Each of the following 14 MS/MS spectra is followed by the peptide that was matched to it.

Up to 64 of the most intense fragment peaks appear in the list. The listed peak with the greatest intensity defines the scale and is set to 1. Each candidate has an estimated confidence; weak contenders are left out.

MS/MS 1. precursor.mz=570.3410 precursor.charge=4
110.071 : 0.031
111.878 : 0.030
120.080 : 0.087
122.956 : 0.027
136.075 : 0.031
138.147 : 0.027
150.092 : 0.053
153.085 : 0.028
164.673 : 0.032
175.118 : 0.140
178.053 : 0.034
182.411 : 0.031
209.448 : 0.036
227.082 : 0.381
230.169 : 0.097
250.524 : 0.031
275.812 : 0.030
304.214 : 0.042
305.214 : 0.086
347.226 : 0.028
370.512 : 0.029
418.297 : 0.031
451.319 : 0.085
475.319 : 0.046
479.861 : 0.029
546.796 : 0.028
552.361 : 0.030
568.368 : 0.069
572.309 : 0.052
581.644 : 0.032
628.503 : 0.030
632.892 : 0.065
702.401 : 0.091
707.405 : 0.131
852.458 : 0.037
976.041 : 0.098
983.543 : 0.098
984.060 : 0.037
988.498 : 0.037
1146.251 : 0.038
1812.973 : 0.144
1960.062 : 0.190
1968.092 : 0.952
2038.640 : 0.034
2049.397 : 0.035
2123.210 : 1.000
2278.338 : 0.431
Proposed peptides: {"[TMTpro]-LGIK[TMTpro]DEMFEK[TMTpro]R": 0.90}
Interpreted peaks: 2278.338: prec; 175.118: y1; 120.080: imm(F); 305.214: whole tag; 568.368: b5²⁺; 632.892: b6²⁺; 572.309: y6²⁺; 475.319: b2; 304.214: y2²⁺; 418.297: b1

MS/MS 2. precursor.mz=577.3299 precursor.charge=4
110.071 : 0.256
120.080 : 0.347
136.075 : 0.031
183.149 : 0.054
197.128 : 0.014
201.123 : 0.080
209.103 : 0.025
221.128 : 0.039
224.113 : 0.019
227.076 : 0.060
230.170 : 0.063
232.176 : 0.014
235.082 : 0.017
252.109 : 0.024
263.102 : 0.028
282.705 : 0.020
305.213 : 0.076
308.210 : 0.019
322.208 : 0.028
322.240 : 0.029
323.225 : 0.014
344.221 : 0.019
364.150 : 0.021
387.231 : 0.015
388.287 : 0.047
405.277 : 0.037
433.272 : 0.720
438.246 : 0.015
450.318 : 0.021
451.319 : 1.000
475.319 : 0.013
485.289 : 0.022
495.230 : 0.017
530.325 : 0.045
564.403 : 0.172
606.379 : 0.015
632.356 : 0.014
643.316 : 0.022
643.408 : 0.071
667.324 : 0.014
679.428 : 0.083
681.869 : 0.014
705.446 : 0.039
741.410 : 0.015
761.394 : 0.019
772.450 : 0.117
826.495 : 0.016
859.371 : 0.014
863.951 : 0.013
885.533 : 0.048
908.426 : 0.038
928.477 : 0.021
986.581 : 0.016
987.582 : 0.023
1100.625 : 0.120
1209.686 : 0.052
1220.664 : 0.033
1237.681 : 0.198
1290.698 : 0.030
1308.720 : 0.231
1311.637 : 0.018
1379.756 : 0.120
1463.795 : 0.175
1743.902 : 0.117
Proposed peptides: {"[TMTpro]-QPLELTNHAATFDIK[TMTpro]": 0.99}
Interpreted peaks: 451.319: y1; 433.272: b1; 120.080: imm(F); 110.071: imm(H); 1308.720: b9; 1237.681: b8; 564.403: y2; 1379.756: b10; 1100.625: b7; 772.450: b4; 679.428: y3; 305.213: whole tag; 643.408: b3; 1209.686: a8; 885.533: b5; 530.325: b2; 405.277: a1; 1220.664: b8-NH3; 1290.698: b9-H2O; 263.102: internal-FD; 209.103: internal-HA; 252.109: internal-NH; 364.150: internal-TFD; 282.705: y2²⁺; 224.113: internal-NH-CO; 826.495: y4; 986.581: b6; 681.869: b10-NH3²⁺

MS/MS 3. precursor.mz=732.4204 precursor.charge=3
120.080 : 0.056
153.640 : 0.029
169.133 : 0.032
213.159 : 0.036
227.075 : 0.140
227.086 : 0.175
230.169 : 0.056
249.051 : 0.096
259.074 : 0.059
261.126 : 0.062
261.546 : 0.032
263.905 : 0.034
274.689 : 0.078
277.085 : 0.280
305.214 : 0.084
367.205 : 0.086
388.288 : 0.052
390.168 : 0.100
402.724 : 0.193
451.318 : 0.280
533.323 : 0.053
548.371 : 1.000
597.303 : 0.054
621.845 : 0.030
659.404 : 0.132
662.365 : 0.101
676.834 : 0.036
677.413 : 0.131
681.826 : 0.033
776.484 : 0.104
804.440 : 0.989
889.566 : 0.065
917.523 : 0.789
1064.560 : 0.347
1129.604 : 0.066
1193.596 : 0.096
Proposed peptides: {"[TMTpro]-LDEAALM[Oxidation]EILVEPK[TMTpro]": 0.99}
Interpreted peaks: 548.371: y2; 804.440: b5; 917.523: b6; 1064.560: b7; 277.085: internal-M[Oxidation]E; 451.318: y1; 659.404: y3-H2O; 677.413: y3; 776.484: y4; 662.365: b3; 390.168: internal-LM[Oxidation]E; 1193.596: b8; 305.214: whole tag; 274.689: y2²⁺; 1129.604: b8-CH4SO; 889.566: y5; 261.126: internal-LM[Oxidation]; 259.074: internal-M[Oxidation]E-H2O; 533.323: b2; 213.159: internal-LV

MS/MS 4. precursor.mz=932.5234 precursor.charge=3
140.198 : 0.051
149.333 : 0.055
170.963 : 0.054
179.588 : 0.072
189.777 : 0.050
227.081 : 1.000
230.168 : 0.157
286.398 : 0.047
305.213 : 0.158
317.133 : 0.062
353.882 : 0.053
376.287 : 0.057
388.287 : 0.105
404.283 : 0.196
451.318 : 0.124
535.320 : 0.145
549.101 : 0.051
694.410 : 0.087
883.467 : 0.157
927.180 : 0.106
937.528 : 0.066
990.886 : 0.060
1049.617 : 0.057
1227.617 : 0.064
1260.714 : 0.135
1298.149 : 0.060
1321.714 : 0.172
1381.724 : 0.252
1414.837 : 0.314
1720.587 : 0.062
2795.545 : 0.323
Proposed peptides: {"[TMTpro]-VMGYQVK[TMTpro]PNFTVENEK[TMTpro]": 0.90}
Interpreted peaks: 2795.545: prec; 1414.837: b7; 1381.724: y9; 404.283: b1; 305.213: whole tag; 883.467: b5; 535.320: b2; 451.318: y1; 694.410: y3; 937.528: b11²⁺; 376.287: a1

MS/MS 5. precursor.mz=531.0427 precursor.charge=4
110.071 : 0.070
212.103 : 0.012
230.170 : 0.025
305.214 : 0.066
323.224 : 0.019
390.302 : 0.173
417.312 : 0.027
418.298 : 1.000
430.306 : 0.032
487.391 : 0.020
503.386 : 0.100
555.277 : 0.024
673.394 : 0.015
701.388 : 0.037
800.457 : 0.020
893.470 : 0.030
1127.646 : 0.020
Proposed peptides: {"[TMTpro]-GTTHVVLDTPAGLHGWR": 0.90}
Interpreted peaks: 110.071: imm(H); 305.214: whole tag; 701.388: b4; 893.470: y8; 555.277: y4; 800.457: b5; 673.394: a4

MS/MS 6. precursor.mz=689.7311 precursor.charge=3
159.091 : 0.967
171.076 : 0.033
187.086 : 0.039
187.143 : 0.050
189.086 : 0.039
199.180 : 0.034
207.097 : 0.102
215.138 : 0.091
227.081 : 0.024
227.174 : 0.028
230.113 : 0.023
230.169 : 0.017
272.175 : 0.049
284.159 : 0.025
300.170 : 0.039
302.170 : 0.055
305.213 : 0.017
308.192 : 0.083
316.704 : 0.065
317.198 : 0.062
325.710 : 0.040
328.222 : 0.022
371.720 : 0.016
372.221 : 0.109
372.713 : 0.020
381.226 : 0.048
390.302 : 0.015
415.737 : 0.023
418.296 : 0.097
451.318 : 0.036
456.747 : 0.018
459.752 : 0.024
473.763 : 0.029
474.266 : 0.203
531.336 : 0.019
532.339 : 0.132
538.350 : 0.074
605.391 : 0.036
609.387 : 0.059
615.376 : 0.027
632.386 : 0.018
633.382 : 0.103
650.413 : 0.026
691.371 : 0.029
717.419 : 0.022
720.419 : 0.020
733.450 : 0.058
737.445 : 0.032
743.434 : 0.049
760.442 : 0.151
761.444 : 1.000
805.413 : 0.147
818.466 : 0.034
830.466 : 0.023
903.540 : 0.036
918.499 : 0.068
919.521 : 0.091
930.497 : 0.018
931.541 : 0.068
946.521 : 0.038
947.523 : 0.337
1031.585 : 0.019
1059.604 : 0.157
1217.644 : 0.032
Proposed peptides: {"[TMTpro]-WAENLLEGIQASK[TMTpro]": 0.99}
Interpreted peaks: 159.091: imm(W); 805.413: b4; 538.350: y2; 918.499: b5; 609.387: y3; 451.318: y1; 737.445: y4; 1217.644: b8; 691.371: b3; 720.419: y4-NH3; 1031.585: b6; 305.213: whole tag

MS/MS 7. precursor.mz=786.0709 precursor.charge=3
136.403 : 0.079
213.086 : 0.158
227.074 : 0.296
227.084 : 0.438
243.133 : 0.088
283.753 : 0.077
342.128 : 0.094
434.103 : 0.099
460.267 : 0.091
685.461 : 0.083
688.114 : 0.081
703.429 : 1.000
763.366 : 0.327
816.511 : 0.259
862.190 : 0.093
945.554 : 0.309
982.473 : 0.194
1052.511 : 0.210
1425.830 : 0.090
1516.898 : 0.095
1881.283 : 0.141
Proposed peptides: {"[TMTpro]-ILGDLEETEAAFSQSASGAR": 0.90}
Interpreted peaks: 703.429: b4; 763.366: y8; 945.554: b6; 816.511: b5; 1052.511: y11; 243.133: internal-LE

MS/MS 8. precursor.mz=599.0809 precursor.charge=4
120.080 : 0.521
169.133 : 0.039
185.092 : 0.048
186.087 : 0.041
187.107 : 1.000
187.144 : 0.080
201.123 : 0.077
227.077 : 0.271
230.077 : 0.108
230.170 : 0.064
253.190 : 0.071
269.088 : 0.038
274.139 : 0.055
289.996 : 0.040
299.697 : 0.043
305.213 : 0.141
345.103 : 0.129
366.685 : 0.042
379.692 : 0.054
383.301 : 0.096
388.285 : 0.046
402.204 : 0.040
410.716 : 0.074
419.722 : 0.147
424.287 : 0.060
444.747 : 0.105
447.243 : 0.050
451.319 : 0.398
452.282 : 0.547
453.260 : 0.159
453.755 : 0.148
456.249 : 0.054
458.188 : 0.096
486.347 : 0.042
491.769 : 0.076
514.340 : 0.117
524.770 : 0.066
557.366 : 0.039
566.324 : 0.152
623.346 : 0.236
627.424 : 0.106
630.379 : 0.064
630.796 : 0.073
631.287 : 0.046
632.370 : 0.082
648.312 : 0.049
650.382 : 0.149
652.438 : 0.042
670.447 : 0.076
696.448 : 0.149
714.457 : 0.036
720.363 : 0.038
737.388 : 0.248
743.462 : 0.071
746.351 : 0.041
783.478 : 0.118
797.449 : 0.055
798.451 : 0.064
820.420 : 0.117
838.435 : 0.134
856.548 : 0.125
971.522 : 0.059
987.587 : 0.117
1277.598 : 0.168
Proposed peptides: {"[TMTpro]-FPTFNASLDGDNLVFK[TMTpro]": 0.90}
Interpreted peaks: 452.282: b1; 120.080: imm(F); 451.319: y1; 650.382: b3; 305.213: whole tag; 632.370: b3-H2O; 424.287: a1; 971.522: y15²⁺; 797.449: b4; 299.697: y2²⁺

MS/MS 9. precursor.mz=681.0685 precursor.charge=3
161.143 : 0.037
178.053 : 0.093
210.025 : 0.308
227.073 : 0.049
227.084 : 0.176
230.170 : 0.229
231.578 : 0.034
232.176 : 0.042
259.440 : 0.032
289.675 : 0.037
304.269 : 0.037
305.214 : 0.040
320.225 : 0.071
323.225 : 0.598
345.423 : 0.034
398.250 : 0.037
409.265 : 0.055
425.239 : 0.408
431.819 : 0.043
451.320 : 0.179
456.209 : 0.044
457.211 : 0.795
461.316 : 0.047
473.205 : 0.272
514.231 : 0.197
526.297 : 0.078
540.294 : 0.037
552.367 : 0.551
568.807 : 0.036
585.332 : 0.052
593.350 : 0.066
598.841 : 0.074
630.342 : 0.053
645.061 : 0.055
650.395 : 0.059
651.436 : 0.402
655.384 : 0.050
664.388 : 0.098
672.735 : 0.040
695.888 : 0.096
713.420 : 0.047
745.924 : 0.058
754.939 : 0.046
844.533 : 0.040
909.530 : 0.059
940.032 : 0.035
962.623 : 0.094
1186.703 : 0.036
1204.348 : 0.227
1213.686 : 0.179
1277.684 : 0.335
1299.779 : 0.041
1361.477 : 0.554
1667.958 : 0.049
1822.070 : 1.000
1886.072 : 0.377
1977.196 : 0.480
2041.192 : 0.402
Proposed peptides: {"[TMTpro]-RPLSSM[Oxidation]SPTIVTK[TMTpro]": 0.99}
Interpreted peaks: 552.367: y2; 2041.192: prec; 651.436: y3; 1277.684: b9; 451.320: y1; 1213.686: b9-CH4SO; 695.888: b10²⁺; 962.623: y6; 630.342: b9-H2O²⁺; 461.316: b1; 305.214: whole tag; 540.294: b7²⁺

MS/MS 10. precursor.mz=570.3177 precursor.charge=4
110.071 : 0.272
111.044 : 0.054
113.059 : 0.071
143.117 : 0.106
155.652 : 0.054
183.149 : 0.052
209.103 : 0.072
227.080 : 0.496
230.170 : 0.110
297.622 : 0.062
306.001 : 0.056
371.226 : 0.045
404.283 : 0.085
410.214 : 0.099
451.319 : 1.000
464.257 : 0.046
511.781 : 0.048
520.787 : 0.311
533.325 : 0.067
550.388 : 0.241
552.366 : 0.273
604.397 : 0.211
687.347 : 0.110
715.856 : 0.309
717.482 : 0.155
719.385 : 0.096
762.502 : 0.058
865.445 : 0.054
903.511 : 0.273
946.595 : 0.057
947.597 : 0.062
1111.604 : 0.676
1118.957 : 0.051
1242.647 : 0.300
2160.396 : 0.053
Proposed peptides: {"[TMTpro]-LDADIAHAMMGLNAVK[TMTpro]": 0.99}
Interpreted peaks: 451.319: y1; 1111.604: b8; 520.787: b7²⁺; 715.856: b11²⁺; 1242.647: b9; 903.511: b6; 110.071: imm(H); 550.388: y2; 604.397: y3-NH3; 687.347: b10²⁺; 719.385: b4; 209.103: internal-AH; 533.325: b2; 511.781: b7-H2O²⁺

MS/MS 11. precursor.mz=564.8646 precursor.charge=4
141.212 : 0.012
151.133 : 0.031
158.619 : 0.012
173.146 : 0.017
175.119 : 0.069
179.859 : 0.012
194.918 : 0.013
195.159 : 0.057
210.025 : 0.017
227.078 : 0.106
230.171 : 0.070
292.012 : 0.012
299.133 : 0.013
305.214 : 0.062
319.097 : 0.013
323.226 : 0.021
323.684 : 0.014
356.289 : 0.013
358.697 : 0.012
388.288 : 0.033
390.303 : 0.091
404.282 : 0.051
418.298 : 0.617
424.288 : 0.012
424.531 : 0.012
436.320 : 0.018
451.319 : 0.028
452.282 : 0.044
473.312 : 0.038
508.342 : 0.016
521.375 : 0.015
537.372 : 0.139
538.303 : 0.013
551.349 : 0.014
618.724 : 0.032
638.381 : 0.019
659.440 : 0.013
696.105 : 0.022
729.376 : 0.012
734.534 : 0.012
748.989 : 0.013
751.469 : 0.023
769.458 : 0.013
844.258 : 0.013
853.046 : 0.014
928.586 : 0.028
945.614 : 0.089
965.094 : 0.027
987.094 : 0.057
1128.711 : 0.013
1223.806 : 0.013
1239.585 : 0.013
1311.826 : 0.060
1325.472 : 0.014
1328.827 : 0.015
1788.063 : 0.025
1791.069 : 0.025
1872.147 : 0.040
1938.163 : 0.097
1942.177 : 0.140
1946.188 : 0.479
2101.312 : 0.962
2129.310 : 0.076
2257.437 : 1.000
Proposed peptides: {"[TMTpro]-VFSIQK[TMTpro]PGALK[TMTpro]R": 0.90}
Interpreted peaks: 945.614: y6; 175.119: y1; 305.214: whole tag; 1311.826: b6; 404.282: b1; 473.312: y6²⁺; 928.586: y6-NH3; 751.469: b4; 638.381: b3; 551.349: b2

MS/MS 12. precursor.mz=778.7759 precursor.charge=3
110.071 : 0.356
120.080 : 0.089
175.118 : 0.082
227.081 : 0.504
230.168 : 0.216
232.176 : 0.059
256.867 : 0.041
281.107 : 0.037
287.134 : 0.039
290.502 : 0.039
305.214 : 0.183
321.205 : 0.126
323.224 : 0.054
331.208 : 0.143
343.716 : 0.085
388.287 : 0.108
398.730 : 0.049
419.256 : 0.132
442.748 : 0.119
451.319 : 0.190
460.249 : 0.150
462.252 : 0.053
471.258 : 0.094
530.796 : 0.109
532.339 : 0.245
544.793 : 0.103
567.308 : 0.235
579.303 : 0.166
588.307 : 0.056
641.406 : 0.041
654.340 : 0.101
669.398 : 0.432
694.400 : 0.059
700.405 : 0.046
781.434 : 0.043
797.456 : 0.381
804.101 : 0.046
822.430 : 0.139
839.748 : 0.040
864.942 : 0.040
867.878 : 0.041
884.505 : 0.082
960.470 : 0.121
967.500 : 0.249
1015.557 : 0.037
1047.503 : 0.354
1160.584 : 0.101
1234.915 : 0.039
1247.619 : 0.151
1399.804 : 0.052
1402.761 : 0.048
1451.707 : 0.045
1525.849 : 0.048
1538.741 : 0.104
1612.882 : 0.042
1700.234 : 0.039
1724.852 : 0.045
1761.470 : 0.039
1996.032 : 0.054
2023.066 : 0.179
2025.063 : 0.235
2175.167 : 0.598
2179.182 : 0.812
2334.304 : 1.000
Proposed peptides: {"[TMTpro]-FDSPAIK[TMTpro]GESQDK[TMTpro]": 0.90}
Interpreted peaks: 2334.304: prec; 967.500: y6; 567.308: b2; 451.319: y1; 305.214: whole tag; 822.430: b5; 654.340: b3; 120.080: imm(F); 884.505: y11²⁺; 694.400: y3; 1399.804: y7; 700.405: y7²⁺; 781.434: y4

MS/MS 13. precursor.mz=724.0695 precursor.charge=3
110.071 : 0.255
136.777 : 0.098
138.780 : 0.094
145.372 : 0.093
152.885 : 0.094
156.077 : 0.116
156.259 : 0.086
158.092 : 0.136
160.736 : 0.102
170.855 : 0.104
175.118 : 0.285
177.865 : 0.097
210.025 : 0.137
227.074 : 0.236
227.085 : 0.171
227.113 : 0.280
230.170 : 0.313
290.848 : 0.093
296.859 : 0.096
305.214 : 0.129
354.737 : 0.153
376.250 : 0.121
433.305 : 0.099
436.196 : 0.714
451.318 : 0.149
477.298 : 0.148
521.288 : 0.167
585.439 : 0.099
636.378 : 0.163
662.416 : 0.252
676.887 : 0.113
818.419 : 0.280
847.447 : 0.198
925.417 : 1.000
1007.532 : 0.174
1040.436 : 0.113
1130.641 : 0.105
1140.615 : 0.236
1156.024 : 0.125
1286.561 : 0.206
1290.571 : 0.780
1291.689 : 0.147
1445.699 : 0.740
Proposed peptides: {"[TMTpro]-ATPEDVITESDK[TMTpro]TR": 0.90}
Interpreted peaks: 175.118: y1; 818.419: b5; 1140.615: y7; 847.447: y12²⁺; 354.737: y3²⁺; 477.298: b2; 158.092: y1-NH3; 305.214: whole tag; 376.250: b1; 676.887: y9²⁺

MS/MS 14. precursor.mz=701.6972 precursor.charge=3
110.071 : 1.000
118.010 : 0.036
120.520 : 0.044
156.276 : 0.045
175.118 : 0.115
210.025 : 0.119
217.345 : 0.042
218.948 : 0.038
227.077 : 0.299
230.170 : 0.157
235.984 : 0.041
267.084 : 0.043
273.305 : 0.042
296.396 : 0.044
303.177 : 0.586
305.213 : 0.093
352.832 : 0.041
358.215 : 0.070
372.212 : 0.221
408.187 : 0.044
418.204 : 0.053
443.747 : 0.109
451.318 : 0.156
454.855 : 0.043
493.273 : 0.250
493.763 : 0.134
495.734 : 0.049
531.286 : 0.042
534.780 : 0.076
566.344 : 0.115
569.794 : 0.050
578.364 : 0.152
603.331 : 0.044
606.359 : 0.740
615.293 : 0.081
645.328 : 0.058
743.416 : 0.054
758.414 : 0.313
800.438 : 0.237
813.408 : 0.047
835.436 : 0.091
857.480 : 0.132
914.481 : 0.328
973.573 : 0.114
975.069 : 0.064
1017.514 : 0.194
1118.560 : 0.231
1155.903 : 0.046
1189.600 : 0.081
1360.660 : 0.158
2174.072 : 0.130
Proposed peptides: {"[TMTpro]-MGIHGNATC[Carbamidomethyl]VINLDGAR": 0.99}
Interpreted peaks: 110.071: imm(H); 606.359: b3; 303.177: y3; 914.481: b6; 758.414: y7; 493.273: b2; 800.438: b5; 1118.560: y10; 372.212: b4²⁺; 1017.514: y9; 1360.660: y13; 578.364: a3; 857.480: y8; 175.118: y1; 305.213: whole tag; 615.293: b9-NH3²⁺; 1189.600: y11; 534.780: b8-H2O²⁺; 645.328: y6; 743.416: b4; 418.204: y4; 531.286: y5

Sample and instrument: Proteins were cut into peptides with trypsin. Instrument used: Orbitrap Exploris 480. Where isotope peaks gave a fragment's charge, it was converted to its singly charged m/z.